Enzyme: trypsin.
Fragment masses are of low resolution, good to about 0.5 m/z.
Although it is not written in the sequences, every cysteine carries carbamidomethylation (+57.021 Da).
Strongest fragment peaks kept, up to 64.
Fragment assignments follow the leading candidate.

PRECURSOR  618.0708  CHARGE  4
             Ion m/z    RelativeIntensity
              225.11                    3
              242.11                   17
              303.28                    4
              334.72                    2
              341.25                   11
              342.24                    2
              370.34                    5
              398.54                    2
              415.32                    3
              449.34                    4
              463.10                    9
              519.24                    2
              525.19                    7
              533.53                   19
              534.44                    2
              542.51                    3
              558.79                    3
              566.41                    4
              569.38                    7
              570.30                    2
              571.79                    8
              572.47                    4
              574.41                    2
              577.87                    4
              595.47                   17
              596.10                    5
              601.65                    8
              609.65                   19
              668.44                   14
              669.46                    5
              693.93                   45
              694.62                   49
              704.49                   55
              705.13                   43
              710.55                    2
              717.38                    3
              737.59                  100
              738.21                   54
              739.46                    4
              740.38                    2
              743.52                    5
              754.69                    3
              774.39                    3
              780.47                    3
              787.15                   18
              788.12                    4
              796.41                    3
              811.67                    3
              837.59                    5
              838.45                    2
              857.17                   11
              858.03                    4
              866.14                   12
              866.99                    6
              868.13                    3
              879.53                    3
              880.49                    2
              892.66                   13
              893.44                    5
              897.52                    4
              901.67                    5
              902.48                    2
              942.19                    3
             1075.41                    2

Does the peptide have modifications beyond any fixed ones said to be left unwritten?
Negative.

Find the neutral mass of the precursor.
2468.254 Da, where the mass equals 4 times (m/z − 1.00728).

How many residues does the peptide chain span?
It contains 22 residues.

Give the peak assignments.
m/z 242.11: b2
m/z 303.28: y2
m/z 341.25: b3
m/z 463.10: y12^3
m/z 519.24: y4
m/z 569.38: b5
m/z 570.30: b5 iso1
m/z 595.47: y16-H2O^3
m/z 668.44: b6
m/z 669.46: b6 iso1
m/z 693.93: y12^2
m/z 717.38: y6
m/z 737.59: y20-H2O^3
m/z 739.46: b7
m/z 740.38: b7 iso1
m/z 787.15: y13^2
m/z 796.41: b8
m/z 837.59: y14^2
m/z 857.17: y15-H2O^2
m/z 866.14: y15^2
m/z 879.53: b9-H2O
m/z 880.49: b9-H2O iso1
m/z 892.66: y16-H2O^2
m/z 897.52: b9
m/z 901.67: y16^2

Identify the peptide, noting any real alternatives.
LQVPMVAGTWPAAWMLPTTDKR
Reliability: very strong, 99%

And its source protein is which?
GH16 domain-containing protein (CHLRE_02g115950v5, A0A2K3E3A1), residues 153 to 174.

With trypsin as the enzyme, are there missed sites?
It contains 1, located after K21.

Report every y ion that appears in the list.
y2, y4, y6, y12, y13, y14, y15 and y16.